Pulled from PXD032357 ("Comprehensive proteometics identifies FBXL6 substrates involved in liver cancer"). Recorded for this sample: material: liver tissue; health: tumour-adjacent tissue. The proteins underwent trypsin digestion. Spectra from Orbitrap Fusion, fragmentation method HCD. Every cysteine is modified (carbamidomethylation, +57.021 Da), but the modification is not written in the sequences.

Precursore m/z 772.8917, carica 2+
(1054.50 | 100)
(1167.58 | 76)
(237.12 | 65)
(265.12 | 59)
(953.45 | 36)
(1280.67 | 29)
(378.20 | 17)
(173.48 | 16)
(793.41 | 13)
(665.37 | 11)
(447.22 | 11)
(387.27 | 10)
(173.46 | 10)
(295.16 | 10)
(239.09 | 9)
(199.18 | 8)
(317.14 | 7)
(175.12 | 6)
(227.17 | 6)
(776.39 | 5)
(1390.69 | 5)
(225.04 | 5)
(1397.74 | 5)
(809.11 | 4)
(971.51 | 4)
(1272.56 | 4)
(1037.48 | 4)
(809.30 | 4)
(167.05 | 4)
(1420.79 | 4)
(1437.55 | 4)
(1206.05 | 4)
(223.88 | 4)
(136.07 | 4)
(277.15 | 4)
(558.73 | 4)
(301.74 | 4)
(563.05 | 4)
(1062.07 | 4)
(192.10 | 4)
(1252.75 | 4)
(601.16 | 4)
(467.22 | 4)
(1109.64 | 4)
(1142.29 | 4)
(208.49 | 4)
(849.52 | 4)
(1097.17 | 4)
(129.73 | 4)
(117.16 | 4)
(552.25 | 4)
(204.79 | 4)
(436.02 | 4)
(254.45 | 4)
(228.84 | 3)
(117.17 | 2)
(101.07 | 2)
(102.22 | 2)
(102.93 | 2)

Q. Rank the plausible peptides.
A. TYIITCQYDVLR, 0.99

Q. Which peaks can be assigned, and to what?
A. 101.07 immonium Q, 136.07 immonium Y, 175.12 y1+, 199.18 int(II-CO), 227.17 int(II), 237.12 a2+, 265.12 b2+, 378.20 b3+, 387.27 y3+, 665.37 y5+, 776.39 y6-NH3+, 793.41 y6+, 953.45 y7+, 1054.50 y8+, 1167.58 y9+, 1280.67 y10+

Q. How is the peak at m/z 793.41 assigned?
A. What appears at m/z 793.41 is y6+, namely the last 6 residues (QYDVLR), charge 1+.

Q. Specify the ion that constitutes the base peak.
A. Identity of m/z 1054.50: y8+ - the last 8 residues (TCQYDVLR), charge 1+.

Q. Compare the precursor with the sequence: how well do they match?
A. m/z calculated: 772.8925. Resulting error: -1.0 ppm.